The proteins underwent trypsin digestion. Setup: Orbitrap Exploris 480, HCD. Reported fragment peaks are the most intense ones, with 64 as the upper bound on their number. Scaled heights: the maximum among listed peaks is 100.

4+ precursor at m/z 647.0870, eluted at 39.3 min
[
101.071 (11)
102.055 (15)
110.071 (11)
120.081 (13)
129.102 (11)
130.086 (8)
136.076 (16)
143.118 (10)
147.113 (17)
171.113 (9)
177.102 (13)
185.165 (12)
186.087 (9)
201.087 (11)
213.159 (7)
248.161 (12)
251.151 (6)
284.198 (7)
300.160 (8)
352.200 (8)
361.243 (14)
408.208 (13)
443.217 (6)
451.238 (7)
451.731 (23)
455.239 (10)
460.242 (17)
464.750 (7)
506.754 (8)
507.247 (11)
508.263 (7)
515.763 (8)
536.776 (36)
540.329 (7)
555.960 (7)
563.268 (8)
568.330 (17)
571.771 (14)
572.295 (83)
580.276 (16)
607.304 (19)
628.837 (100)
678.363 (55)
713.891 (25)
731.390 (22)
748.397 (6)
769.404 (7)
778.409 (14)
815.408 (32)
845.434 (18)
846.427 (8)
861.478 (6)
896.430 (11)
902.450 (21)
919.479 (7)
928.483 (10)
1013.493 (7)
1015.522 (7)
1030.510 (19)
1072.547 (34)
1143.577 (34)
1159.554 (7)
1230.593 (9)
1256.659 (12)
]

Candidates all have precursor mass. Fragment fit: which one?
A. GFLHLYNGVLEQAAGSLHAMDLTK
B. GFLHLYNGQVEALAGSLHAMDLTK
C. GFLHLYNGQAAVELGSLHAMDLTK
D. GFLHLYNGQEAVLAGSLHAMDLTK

Option D. Matched b and y ions stand at 20 for A, 25 for B, 21 for C and 30 for D.

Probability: 99%
Assignments: 147.113 y1; 248.161 y2; 361.243 y3; 607.304 y5; 815.408 y7; 408.208 y7 2+; 928.483 y8; 464.750 y8 2+; 1015.522 y9; 508.263 y9 2+; 1072.547 y10; 536.776 y10 2+; 1143.577 y11; 572.295 y11 2+; 1256.659 y12; 628.837 y12 2+; 678.363 y13 2+; 713.891 y14 2+; 778.409 y15 2+; 455.239 b4; 568.330 b5; 731.390 b6; 845.434 b7; 902.450 b8; 451.731 b8 2+; 1030.510 b9; 515.763 b9 2+; 1159.554 b10; 580.276 b10 2+; 1230.593 b11; 129.102 y1-H2O; 130.086 y1-NH3; 769.404 y15-H2O 2+; 443.217 b8-NH3 2+; 1013.493 b9-NH3; 506.754 b9-H2O 2+; 507.247 b9-NH3 2+; 571.771 b10-NH3 2+; 748.397 b14-H2O 2+; 177.102 a2; 540.329 a5; 143.118 int. AV-CO; 171.113 int. AV; 185.165 int. VL-CO; 186.087 int. GQ; 201.087 int. EA; 213.159 int. VL; 251.151 int. LH; 284.198 int. AVL; 101.071 imm(Q); 102.055 imm(E); 110.071 imm(H); 120.081 imm(F); 136.076 imm(Y)